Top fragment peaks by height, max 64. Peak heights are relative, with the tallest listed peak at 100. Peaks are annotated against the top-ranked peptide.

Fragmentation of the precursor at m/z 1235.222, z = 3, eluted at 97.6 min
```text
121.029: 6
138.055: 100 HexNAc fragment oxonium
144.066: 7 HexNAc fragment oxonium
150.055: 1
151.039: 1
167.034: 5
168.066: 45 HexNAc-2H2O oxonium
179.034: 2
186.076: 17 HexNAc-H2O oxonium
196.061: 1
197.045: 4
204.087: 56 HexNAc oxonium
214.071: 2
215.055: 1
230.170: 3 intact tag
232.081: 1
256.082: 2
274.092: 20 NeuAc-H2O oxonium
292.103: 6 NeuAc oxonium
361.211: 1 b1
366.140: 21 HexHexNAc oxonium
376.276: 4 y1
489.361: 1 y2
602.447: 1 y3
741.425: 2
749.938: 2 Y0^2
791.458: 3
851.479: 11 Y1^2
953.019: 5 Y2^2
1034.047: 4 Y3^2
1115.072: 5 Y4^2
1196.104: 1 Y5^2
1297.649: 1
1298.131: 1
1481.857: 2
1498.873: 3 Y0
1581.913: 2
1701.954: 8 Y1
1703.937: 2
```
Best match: [TMT6plex]-MFN[Glycan:HexNAc4Hex5NeuAc2]TSSLLK[TMT6plex]
Confidence in the match: probable
Could also be: none
Share of listed intensity explained: 89% | Cleavages seen: 4 of 8 | Protein match: Clusterin (CLU, A0ABI7ZKA1) | Protein positions: 361-369 | Taxon: Felis catus | Precursor neutral mass: 3702.644 Da | Stretches of unproven order: F2-S6

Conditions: The sample comes from Felis catus. Sample conditions: material: serum. The digesting enzyme was trypsin. Note that the instrument was Q Exactive.